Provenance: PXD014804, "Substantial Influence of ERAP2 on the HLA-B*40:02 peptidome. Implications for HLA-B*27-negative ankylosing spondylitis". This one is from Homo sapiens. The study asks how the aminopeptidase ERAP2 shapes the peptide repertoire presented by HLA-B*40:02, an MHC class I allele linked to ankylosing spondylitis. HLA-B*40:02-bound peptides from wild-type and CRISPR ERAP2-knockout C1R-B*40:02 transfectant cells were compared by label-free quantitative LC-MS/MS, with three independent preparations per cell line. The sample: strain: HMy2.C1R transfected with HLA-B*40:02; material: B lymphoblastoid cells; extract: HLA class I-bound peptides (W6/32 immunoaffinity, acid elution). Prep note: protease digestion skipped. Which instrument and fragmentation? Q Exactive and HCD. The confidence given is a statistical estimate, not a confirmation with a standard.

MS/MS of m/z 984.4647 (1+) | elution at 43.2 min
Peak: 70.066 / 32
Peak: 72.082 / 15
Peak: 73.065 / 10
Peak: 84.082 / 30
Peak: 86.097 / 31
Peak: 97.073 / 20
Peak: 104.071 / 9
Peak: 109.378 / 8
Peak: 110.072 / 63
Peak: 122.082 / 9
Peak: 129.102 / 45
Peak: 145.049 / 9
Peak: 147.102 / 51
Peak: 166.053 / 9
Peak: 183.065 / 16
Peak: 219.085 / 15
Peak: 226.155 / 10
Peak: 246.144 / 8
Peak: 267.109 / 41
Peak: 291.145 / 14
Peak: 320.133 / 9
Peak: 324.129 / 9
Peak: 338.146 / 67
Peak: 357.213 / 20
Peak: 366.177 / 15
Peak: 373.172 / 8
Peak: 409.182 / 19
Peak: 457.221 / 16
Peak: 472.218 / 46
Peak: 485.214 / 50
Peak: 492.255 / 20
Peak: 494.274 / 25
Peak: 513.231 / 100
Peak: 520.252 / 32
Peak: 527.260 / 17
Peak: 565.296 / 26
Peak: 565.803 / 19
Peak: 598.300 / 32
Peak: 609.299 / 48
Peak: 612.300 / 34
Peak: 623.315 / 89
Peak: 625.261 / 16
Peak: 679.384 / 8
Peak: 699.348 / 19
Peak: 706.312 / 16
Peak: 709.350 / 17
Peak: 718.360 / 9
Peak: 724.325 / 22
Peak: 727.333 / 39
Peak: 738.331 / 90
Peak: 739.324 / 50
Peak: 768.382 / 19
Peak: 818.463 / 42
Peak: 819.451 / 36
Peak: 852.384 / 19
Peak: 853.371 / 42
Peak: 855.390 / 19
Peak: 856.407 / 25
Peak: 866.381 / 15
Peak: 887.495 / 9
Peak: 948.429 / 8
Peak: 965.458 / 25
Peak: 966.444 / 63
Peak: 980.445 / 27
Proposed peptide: SEGVVHEDL
Estimated probability: 99%
Modifications: none; Chemical formula: C41H65N11O17; Theoretical neutral mass: 983.4560 Da; Taxon: Homo sapiens; Neutral mass: 983.457 Da; Residues the ladder does not order: S1-E2, G3-V4, E7-D8
Assigned peaks:
Peak: 70.066 / 32 <none>
Peak: 72.082 / 15 <imm. V>
Peak: 73.065 / 10 <none>
Peak: 84.082 / 30 <none>
Peak: 86.097 / 31 <imm. L/I>
Peak: 97.073 / 20 <none>
Peak: 104.071 / 9 <none>
Peak: 109.378 / 8 <none>
Peak: 110.072 / 63 <imm. H>
Peak: 122.082 / 9 <none>
Peak: 129.102 / 45 <none>
Peak: 145.049 / 9 <none>
Peak: 147.102 / 51 <none>
Peak: 166.053 / 9 <none>
Peak: 183.065 / 16 <none>
Peak: 219.085 / 15 <none>
Peak: 226.155 / 10 <none>
Peak: 246.144 / 8 <none>
Peak: 267.109 / 41 <none>
Peak: 291.145 / 14 <none>
Peak: 320.133 / 9 <none>
Peak: 324.129 / 9 <none>
Peak: 338.146 / 67 <none>
Peak: 357.213 / 20 <none>
Peak: 366.177 / 15 <internal VHE>
Peak: 373.172 / 8 <b4+>
Peak: 409.182 / 19 <none>
Peak: 457.221 / 16 <none>
Peak: 472.218 / 46 <none>
Peak: 485.214 / 50 <none>
Peak: 492.255 / 20 <none>
Peak: 494.274 / 25 <none>
Peak: 513.231 / 100 <y4+>
Peak: 520.252 / 32 <none>
Peak: 527.260 / 17 <none>
Peak: 565.296 / 26 <none>
Peak: 565.803 / 19 <none>
Peak: 598.300 / 32 <none>
Peak: 609.299 / 48 <b6+>
Peak: 612.300 / 34 <y5+>
Peak: 623.315 / 89 <none>
Peak: 625.261 / 16 <none>
Peak: 679.384 / 8 <none>
Peak: 699.348 / 19 <none>
Peak: 706.312 / 16 <none>
Peak: 709.350 / 17 <none>
Peak: 718.360 / 9 <none>
Peak: 724.325 / 22 <none>
Peak: 727.333 / 39 <none>
Peak: 738.331 / 90 <none>
Peak: 739.324 / 50 <none>
Peak: 768.382 / 19 <y7+>
Peak: 818.463 / 42 <none>
Peak: 819.451 / 36 <none>
Peak: 852.384 / 19 <none>
Peak: 853.371 / 42 <b8+>
Peak: 855.390 / 19 <none>
Peak: 856.407 / 25 <none>
Peak: 866.381 / 15 <none>
Peak: 887.495 / 9 <none>
Peak: 948.429 / 8 <none>
Peak: 965.458 / 25 <none>
Peak: 966.444 / 63 <parent-H2O+>
Peak: 980.445 / 27 <none>